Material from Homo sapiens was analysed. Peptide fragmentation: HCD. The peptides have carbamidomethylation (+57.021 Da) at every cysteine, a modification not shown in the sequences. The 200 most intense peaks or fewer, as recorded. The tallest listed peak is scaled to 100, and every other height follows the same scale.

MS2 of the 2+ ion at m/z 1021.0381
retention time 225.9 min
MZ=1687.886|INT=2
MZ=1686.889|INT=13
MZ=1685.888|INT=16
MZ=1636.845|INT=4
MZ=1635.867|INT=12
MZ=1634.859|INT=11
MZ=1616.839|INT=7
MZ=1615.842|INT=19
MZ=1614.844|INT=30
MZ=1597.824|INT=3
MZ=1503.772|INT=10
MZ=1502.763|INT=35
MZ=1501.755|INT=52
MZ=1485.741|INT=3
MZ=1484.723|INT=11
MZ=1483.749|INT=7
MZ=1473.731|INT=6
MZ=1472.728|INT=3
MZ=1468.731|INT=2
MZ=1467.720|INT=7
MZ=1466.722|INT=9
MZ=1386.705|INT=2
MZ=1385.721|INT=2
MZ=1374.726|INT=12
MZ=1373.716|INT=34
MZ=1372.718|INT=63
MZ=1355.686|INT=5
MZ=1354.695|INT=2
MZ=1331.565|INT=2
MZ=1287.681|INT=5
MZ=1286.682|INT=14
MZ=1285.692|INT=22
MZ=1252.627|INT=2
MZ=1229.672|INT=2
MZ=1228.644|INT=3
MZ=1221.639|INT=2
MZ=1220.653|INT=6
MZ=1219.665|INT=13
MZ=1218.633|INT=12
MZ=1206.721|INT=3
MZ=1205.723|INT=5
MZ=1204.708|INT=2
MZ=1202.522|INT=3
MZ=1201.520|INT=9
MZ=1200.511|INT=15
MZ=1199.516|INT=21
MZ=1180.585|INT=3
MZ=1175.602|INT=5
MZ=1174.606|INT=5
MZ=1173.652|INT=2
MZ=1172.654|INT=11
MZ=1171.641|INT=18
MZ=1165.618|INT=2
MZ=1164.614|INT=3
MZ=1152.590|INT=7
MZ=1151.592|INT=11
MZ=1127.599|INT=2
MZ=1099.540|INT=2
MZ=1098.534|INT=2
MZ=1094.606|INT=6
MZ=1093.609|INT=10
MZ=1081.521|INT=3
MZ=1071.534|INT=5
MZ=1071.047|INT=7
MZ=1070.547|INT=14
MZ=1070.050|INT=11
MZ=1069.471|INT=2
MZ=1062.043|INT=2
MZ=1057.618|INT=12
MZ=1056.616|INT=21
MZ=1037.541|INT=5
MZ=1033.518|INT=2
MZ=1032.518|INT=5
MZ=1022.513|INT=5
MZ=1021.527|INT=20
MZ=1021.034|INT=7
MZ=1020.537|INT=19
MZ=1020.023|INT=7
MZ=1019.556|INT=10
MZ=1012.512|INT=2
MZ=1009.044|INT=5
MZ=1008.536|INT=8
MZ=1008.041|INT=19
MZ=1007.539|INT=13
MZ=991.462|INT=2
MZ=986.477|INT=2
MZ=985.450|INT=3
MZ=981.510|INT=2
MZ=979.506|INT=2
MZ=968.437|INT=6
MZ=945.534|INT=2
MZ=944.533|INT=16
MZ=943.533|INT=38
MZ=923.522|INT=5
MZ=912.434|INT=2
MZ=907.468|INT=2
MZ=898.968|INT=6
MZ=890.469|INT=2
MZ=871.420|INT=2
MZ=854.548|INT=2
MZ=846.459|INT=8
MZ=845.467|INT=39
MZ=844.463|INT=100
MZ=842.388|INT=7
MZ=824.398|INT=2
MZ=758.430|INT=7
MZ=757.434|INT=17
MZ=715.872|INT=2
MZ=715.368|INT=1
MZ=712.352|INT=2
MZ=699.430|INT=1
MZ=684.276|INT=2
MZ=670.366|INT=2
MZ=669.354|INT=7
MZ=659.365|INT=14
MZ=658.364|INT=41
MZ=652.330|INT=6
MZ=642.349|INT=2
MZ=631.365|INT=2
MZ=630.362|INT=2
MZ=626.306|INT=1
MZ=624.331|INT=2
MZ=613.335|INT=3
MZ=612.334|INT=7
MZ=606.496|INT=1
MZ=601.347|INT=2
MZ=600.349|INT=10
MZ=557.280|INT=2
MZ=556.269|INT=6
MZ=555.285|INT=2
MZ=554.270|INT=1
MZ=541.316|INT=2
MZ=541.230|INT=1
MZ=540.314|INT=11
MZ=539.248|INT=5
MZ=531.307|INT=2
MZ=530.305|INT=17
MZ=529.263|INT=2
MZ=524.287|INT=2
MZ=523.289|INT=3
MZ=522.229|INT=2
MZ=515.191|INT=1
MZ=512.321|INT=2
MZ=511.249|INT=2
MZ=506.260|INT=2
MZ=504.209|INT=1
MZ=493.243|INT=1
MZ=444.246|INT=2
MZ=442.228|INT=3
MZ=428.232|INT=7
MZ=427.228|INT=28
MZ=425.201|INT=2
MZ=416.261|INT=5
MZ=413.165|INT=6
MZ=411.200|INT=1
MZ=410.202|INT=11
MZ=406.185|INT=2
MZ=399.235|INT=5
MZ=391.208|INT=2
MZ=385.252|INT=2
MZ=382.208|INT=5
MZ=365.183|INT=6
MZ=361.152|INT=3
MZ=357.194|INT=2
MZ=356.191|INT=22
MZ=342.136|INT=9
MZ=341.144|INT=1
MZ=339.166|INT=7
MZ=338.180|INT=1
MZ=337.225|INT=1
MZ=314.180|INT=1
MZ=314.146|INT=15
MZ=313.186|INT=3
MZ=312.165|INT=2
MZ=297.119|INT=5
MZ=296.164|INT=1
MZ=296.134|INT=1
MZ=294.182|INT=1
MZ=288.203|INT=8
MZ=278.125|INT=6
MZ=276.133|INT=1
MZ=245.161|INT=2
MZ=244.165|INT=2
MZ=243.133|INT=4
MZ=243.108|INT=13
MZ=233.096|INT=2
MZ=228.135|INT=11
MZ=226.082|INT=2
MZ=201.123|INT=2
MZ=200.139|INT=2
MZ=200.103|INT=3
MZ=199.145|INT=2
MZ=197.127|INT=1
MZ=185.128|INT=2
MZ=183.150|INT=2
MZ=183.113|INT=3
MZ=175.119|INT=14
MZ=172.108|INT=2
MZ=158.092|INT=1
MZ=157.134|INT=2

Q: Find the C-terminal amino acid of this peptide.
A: Arginine, R.

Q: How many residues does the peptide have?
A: 18 amino acid residues.

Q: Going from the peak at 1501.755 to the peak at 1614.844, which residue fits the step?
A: The interval measures 113.089 and matches leucine or isoleucine (L/I), residue mass 113.084.

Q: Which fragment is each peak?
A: 175.12 y1, 288.20 y2, 416.26 y3, 530.31 y4, 658.36 y5, 757.43 y6, 844.46 y7, 943.53 y8, 1056.62 y9, 1171.64 y10, 1285.69 y11, 1372.72 y12, 1501.76 y13, 1614.84 y14, 1685.89 y15, 907.47 y16++, 228.14 b2, 356.19 b3, 427.23 b4, 540.31 b5, 669.35 b6, 985.45 b9, 1098.53 b10, 158.09 y1-NH3, 399.24 y3-NH3, 1354.70 y12-H2O, 1355.69 y12-NH3, 1483.75 y13-H2O, 1484.72 y13-NH3, 1597.82 y14-NH3, 898.97 y16-NH3++, 338.18 b3-H2O, 339.17 b3-NH3, 410.20 b4-NH3, 523.29 b5-NH3, 652.33 b6-NH3, 968.44 b9-NH3, 1081.52 b10-NH3, 1180.59 b11-NH3, 200.14 a2, 512.32 a5, 1070.55 a10, 1012.51 parent-NH3++, 1021.03 parent++, 157.13 internal AL-CO, 172.11 internal QA-CO, 185.13 internal AL, 200.10 internal QA, 243.11 internal NQ, 243.13 internal LE, 313.19 internal QAL, 314.15 internal NQA, 442.23 internal QALE, 357.19 b3 M+1, 428.23 b4 M+1, 531.31 y4 M+1, 541.32 b5 M+1, 659.37 y5 M+1, 845.47 y7 M+1, 944.53 y8 M+1, 945.53 y8 M+2, 1057.62 y9 M+1, 1099.54 b10 M+1, 1172.65 y10 M+1, 1173.65 y10 M+2, 1373.72 y12 M+1, 1374.73 y12 M+2, 1502.76 y13 M+1, 1503.77 y13 M+2, 1615.84 y14 M+1, 1616.84 y14 M+2, 1686.89 y15 M+1, 1687.89 y15 M+2

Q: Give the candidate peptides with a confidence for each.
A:
1. LNQALESNDLVSVQNQLR: 99%